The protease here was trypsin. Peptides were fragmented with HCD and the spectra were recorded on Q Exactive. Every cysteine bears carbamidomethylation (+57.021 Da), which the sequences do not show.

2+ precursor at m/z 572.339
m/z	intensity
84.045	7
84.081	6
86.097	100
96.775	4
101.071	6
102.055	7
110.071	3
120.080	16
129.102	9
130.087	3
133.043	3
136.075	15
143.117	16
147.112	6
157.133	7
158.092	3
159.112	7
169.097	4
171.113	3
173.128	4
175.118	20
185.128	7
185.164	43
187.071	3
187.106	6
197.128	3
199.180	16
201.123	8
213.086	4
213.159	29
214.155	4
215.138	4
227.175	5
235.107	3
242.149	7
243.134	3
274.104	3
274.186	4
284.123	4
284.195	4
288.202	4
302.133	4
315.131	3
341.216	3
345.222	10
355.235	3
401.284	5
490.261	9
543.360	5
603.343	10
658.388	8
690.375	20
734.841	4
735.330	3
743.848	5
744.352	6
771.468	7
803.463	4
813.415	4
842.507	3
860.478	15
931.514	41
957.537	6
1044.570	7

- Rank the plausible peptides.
    VLAGLSISEVR	99%

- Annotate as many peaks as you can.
  175.118 [y1]; 274.186 [y2]; 490.261 [y4]; 603.343 [y5]; 690.375 [y6]; 803.463 [y7]; 860.478 [y8]; 931.514 [y9]; 213.159 [b2]; 284.195 [b3]; 341.216 [b4]; 158.092 [y1-17]; 185.164 [a2]; 143.117 [int. GL-28]; 157.133 [int. LA-28]; 171.113 [int. GL]; 173.128 [int. LS-28]; 185.128 [int. LA]; 201.123 [int. LS]; 242.149 [int. LAG]; 355.235 [int. LAGL]; 84.045 [Imm-E-18]; 86.097 [Imm-L/I]; 102.055 [Imm-E]